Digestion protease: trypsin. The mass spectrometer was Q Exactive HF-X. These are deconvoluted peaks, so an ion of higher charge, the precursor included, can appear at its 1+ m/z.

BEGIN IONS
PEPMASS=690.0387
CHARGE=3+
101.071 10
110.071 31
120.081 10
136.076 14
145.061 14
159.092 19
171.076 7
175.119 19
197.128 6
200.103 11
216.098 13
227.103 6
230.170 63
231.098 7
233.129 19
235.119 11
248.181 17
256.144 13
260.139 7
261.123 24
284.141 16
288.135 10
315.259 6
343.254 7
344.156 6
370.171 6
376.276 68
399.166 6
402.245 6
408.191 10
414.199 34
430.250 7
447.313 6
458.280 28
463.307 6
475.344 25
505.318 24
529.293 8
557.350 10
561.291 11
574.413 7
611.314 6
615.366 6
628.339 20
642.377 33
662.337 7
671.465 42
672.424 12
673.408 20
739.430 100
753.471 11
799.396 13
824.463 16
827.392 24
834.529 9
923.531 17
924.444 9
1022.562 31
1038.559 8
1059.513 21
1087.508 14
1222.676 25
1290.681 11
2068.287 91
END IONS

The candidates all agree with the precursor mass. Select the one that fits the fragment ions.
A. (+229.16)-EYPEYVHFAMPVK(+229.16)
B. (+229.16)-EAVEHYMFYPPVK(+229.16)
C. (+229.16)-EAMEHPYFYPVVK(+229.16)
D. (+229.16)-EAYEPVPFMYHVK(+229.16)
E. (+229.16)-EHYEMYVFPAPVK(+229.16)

C
Totals of matched b and y ions: 2 for A, 3 for B, 11 for C, 3 for D and 2 for E.

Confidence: high, 99%
Labelled peaks:
ion	m/z
immonium H	110.071
immonium F	120.081
immonium Y	136.076
cleaved tag	230.170
y1	376.276
int. PYF	408.191
b5 2+	414.199
b2	430.250
y2	475.344
b3	561.291
y3	574.413
y4	671.465
a5	799.396
b5	827.392
y5	834.529
b6	924.444
a7	1059.513
b7	1087.508